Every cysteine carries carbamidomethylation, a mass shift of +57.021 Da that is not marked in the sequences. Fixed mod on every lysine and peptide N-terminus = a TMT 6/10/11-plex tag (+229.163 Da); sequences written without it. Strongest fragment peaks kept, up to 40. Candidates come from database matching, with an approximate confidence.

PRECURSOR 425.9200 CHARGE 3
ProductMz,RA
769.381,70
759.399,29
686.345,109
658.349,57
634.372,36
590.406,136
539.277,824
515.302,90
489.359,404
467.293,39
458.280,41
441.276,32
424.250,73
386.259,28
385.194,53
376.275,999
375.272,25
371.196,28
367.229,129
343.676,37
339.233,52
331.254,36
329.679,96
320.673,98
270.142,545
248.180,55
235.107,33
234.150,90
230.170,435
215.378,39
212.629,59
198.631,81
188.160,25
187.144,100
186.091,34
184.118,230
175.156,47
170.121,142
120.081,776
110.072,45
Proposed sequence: HGDFTIK
Certainty: confident
Formula: C53[13C]8H96N12[15N]2O15; Theoretical neutral mass: 1274.7389 Da; Intensity explained: 80%; Cleavages seen: 6 of 6; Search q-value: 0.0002; Residues the ladder does not order: none
Peak assignments: 110.072: imm(H); 120.081: imm(F); 184.118: b1²⁺; 212.629: b2²⁺; 230.170: cleaved tag; 270.142: b3²⁺; 339.233: a1; 343.676: b4²⁺; 367.229: b1; 376.275: y1; 385.194: b5-H2O²⁺; 424.250: b2; 489.359: y2; 539.277: b3; 590.406: y3; 658.349: a4; 686.345: b4; 769.381: b5-H2O

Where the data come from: Digestion: trypsin.